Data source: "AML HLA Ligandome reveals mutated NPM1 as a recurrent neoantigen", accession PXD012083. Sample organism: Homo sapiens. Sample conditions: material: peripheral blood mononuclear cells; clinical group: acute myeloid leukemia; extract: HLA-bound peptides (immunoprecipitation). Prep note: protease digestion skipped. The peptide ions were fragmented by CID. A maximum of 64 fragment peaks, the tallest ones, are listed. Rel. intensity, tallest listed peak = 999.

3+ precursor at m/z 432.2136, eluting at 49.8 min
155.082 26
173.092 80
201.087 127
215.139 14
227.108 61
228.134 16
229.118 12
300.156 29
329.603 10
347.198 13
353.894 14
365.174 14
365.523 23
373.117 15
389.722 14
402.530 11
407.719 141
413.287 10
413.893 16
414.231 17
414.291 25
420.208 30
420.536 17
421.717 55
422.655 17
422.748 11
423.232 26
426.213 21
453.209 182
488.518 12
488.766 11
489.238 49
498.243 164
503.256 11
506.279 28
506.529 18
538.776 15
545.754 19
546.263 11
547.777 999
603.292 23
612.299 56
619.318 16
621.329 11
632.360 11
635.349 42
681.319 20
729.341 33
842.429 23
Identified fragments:
a2: 173.09
b2: 201.09
y4 2+: 227.11
int. EV: 229.12
b3: 300.16
b7 2+: 365.17
y10 3+: 365.52
int. VEGK: 414.23
b8 2+: 421.72
prec-H2O 3+: 426.21
y4: 453.21
y9-H2O 2+: 489.24
y9 2+: 498.24
y10-H2O 2+: 538.78
y10 2+: 547.78
b11 2+: 603.29
y11 2+: 612.30
y6: 681.32
b7: 729.34
b8: 842.43
Top hit: AEVEGKDLPEHA
Reliability: almost certain
Mods: none
Monoisotopic mass: 1293.6201 Da
Cleavages seen: 7 of 11
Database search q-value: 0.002
Protein: Heterogeneous nuclear ribonucleoprotein U (HNRNPU, Q00839)
Protein's organism: Homo sapiens
Neutral mass: 1293.619 Da
Order taken from the database: E4-K6, P9-H11